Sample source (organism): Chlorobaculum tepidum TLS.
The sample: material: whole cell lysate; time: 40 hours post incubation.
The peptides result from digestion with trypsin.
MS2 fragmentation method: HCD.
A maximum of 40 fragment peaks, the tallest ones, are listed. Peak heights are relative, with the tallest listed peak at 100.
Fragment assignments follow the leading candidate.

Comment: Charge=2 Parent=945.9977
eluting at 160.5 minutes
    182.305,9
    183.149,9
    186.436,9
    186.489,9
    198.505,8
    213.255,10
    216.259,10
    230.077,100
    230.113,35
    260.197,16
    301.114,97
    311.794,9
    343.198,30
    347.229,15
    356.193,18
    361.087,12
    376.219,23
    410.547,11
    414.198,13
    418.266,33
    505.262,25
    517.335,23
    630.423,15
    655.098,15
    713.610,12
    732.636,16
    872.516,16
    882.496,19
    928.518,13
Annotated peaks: b2 (230.077), y2 (260.197), b3 (301.114), y3 (347.229), internal QLN (356.193), b4 (414.198), y4 (418.266), y5 (517.335), y6 (630.423), y8 (872.516)
Candidates, best first:
1. DNALYNSQLNQLVASLK | 0.99
Mass error: -2.0 ppm
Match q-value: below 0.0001
Protein: Pentapeptide repeat family protein (CT1045, Q8KDK2)
Position in protein: 523-539
Taxon: Chlorobaculum tepidum
Measured neutral mass: 1889.981 Da